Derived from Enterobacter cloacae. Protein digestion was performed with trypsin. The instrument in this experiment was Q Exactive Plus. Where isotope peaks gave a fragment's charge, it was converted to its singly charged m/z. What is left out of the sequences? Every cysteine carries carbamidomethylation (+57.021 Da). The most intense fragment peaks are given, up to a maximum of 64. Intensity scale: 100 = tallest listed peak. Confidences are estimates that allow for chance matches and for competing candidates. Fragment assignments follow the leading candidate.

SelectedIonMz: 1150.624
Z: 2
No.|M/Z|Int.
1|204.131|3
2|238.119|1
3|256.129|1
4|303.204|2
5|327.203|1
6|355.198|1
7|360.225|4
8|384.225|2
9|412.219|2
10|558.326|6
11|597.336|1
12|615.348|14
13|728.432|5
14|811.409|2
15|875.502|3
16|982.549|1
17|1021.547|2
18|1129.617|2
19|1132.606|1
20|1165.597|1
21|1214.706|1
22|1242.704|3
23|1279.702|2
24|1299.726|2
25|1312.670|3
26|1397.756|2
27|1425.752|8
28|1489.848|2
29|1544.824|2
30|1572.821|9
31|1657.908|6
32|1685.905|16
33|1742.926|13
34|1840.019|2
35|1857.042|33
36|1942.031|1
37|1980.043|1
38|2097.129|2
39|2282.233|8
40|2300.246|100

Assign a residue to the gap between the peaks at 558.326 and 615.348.
Spacing 57.022 -> glycine (G), residue mass 57.021.

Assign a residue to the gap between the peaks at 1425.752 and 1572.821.
The gap amounts to 147.069; the matching residue is phenylalanine (F) at residue mass 147.068.

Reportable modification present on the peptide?
No, none to report.

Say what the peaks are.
{"internal GPT-H2O": 238.119, "internal GPT": 256.129, "y3": 303.204, "internal PIGS": 355.198, "y4": 360.225, "internal PTGVG": 412.219, "y6": 558.326, "y7-H2O": 597.336, "y7": 615.348, "y8": 728.432, "b8": 811.409, "y9": 875.502, "b10": 1021.547, "b12": 1165.597, "y13": 1279.702, "b13": 1312.670, "a14": 1397.756, "b14": 1425.752, "y15": 1489.848, "a15": 1544.824, "b15": 1572.821, "a16": 1657.908, "b16": 1685.905, "b17": 1742.926, "y18-NH3": 1840.019, "y18": 1857.042, "b20-H2O": 1980.043, "b21": 2097.129, "p": 2300.246}

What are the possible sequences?
AGLSDPNRPIGSFLFLGPTGVGK
Posterior probability: 99%
Could also be: none

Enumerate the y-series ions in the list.
y3, y4, y6, y7, y8, y9, y13, y15 and y18.

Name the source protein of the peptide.
Chaperone protein ClpB (clpB, A0A7H8UE04), residues 589 to 611; the same sequence is also encoded elsewhere (other genes: 1).

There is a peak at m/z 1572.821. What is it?
The peak at m/z 1572.821 is b15: the first 15 residues (AGLSDPNRPIGSFLF), charge 1+.

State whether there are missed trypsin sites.
Zero.